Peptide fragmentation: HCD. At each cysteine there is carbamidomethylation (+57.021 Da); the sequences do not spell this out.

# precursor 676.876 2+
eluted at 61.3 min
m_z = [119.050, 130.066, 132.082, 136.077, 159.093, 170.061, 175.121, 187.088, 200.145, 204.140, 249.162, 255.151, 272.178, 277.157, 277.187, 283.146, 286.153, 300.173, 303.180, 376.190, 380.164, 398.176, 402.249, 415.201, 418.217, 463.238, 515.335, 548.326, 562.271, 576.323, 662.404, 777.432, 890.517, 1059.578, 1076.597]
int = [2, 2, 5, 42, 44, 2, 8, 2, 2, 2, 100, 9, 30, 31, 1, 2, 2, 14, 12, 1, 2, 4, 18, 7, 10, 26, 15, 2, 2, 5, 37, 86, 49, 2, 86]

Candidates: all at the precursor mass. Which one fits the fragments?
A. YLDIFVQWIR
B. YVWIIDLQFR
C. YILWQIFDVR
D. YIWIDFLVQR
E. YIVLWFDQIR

Select D (YIWIDFLVQR). Per candidate, the matched b and y ions number 3 for A, 1 for B, 5 for C, 11 for D and 3 for E.

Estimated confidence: near certain
Identified fragments:
- 136.077: Imm-Y
- 159.093: Imm-W
- 175.121: y(1)
- 249.162: a(2)
- 272.178: int. IW-CO
- 277.157: b(2)
- 286.153: y(2)-NH3
- 300.173: int. IW
- 303.180: y(2)
- 376.190: int. IDF
- 402.249: y(3)
- 415.201: int. WID
- 463.238: b(3)
- 515.335: y(4)
- 548.326: a(4)
- 562.271: int. WIDF
- 576.323: b(4)
- 662.404: y(5)
- 777.432: y(6)
- 890.517: y(7)
- 1059.578: y(8)-NH3
- 1076.597: y(8)